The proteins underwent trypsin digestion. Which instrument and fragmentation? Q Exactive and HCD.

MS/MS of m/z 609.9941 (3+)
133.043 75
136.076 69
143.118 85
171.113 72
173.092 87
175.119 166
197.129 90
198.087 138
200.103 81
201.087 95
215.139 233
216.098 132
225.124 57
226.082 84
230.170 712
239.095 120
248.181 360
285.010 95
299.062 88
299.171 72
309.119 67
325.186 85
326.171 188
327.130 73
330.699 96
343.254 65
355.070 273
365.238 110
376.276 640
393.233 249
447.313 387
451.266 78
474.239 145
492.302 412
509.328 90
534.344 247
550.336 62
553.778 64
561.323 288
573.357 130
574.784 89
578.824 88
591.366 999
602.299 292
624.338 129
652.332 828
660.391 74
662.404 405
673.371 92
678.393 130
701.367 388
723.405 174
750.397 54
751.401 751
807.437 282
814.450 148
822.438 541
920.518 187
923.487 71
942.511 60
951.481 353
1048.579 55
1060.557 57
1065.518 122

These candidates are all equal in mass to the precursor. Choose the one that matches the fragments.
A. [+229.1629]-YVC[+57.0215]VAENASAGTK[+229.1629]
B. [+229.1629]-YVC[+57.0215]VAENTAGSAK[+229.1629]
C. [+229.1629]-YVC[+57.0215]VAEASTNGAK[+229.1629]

Candidate B.

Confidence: 99%
Fragment assignments:
- immonium C(cam), 133.04
- immonium Y, 136.08
- internal VA-CO, 143.12
- internal VA, 171.11
- internal TA, 173.09
- internal NT-H2O, 198.09
- internal AE, 201.09
- internal NT, 216.10
- tag ion, 230.17
- a1, 365.24
- y1, 376.28
- b1, 393.23
- y2, 447.31
- b2, 492.30
- y3, 534.34
- y4-H2O, 573.36
- y4, 591.37
- a3, 624.34
- b3, 652.33
- y5, 662.40
- a4, 723.41
- b4, 751.40
- b5, 822.44
- a6, 923.49
- b6, 951.48
- b7, 1065.52